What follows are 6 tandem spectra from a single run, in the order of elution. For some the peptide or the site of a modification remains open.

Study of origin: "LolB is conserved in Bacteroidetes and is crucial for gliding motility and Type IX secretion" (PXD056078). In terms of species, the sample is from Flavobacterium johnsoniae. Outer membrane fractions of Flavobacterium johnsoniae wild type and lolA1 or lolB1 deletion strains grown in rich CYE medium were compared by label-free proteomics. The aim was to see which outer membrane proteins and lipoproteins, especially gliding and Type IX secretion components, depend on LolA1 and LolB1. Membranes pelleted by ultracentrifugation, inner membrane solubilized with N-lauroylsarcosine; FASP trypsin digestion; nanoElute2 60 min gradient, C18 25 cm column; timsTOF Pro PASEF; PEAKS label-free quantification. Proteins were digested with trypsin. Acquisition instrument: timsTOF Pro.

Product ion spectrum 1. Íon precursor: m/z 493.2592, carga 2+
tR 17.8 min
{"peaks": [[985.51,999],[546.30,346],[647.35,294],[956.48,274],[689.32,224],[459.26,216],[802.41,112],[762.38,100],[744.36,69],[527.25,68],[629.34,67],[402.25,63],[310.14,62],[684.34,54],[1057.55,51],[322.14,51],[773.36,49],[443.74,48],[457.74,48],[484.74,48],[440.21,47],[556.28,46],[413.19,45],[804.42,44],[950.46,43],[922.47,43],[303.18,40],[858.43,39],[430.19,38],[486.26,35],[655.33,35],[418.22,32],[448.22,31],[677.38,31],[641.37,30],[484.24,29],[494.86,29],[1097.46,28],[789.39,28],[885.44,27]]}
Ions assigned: 303.18: y3, 402.25: y4, 440.21: b5, 527.25: b6, 546.30: y6, 629.34: y7-H2O, 647.35: y7, 744.36: y8, 985.51: p
Possible identities:
#1 GALD[-18.0106]TSGVAGR, 0.50
Precursor neutral mass: 984.504 Da

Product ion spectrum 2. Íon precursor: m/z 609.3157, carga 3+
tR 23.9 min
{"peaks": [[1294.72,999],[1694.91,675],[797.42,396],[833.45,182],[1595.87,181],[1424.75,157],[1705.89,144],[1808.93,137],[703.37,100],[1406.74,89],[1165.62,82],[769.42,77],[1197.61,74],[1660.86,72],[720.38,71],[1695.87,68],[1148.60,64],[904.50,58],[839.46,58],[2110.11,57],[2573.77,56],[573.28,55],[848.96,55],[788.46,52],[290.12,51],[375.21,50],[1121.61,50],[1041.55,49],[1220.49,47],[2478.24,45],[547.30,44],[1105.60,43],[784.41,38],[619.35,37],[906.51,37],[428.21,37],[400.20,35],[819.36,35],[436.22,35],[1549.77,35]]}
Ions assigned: 290.12: b3, 703.37: y12-H2O++, 720.38: y5, 797.42: y14++, 833.45: y6, 904.50: y7, 1041.55: y8, 1294.72: y11, 1406.74: y12-NH3, 1694.91: y15
Possible identities:
#1 MTGLEPGVHAIH[+57.0215]IHEK, 0.35
#2 MTGLEPGVHAIHIH[+57.0215]EK, 0.30
Precursor neutral mass: 1824.925 Da

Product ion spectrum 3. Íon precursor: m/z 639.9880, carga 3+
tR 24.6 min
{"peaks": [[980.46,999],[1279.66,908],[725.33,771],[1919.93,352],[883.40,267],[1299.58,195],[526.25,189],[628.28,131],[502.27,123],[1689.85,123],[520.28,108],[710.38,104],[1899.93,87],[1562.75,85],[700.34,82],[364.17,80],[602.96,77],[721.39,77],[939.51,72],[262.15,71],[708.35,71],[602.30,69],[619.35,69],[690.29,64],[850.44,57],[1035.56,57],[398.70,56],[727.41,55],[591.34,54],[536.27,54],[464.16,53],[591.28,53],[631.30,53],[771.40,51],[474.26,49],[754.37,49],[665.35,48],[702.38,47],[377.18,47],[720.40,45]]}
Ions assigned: 262.15: y2, 377.18: y3, 398.70: y7++, 502.27: b4-H2O, 520.28: b4, 526.25: y10++, 591.28: y11-NH3++, 602.30: y16+++, 619.35: b5, 628.28: y5, 665.35: b13-H2O++, 702.38: b6-H2O, 720.40: b6, 725.33: y6, 771.40: b14++, 850.44: b7-NH3, 883.40: y8, 980.46: y9, 1035.56: b9, 1689.85: y15
Possible identities:
#1 IDKYVTFAPSAPGH[+57.0215]DSR, 0.75
Precursor neutral mass: 1916.942 Da

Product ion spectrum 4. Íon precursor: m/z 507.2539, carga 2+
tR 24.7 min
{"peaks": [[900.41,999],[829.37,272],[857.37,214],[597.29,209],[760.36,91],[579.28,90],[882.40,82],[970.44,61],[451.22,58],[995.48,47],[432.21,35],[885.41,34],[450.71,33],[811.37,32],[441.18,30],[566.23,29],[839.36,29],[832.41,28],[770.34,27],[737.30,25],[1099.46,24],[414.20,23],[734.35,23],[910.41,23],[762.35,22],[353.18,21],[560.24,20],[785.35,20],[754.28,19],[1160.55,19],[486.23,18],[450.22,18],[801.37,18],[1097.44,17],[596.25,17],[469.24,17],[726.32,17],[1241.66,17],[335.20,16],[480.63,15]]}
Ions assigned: 335.20: y3, 432.21: y4-H2O, 450.22: y4, 450.71: y8++, 579.28: y5-H2O, 597.29: y5, 760.36: y6, 762.35: b7-H2O, 811.37: y7-H2O, 829.37: y7, 882.40: y8-H2O, 900.41: y8
Possible identities:
#1 LAS[-18.0106]YFDTSK, 0.45
#2 IAS[-18.0106]YFDTSK, 0.45
Precursor neutral mass: 1012.493 Da

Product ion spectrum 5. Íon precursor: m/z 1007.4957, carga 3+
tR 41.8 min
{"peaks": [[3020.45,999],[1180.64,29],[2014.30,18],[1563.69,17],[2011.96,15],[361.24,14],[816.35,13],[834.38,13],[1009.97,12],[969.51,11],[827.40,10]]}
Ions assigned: 361.24: y3, 827.40: b7, 1563.69: b15, 3020.45: p
Possible identities:
#1 KN[+0.9840]GYSYIYGTGDAATVLYAEDKYDITK, 0.50
Precursor neutral mass: 3019.465 Da

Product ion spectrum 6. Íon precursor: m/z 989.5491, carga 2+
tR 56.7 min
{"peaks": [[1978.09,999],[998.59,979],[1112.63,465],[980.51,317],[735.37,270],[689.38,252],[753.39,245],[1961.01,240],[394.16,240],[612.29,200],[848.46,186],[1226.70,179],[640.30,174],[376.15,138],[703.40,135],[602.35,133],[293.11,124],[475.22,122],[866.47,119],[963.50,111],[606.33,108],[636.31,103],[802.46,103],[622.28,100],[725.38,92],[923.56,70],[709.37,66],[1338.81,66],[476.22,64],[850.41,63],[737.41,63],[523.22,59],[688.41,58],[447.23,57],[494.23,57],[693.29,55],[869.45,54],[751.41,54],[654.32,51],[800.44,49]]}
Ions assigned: 293.11: b2, 376.15: b3-H2O, 394.16: b3, 475.22: b4-H2O, 602.35: y5, 622.28: b5-H2O, 640.30: b5, 689.38: y6, 735.37: b6-H2O, 753.39: b6, 802.46: y7, 848.46: b7-H2O, 866.47: b7, 980.51: b8, 998.59: y9, 1112.63: y10, 1338.81: y12, 1978.09: p
Possible identities:
#1 YETVFILNPVLSEVQVK, 0.99
Modified residues: none; Elemental formula: C93H148N20O27; Mass error: +0.7 ppm; Share of listed intensity explained: 72%; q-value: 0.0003; Protein match: Small ribosomal subunit protein bS6 (rpsF, A5FE77); Position in protein: 4-20; Organism: Flavobacterium johnsoniae; Precursor neutral mass: 1977.084 Da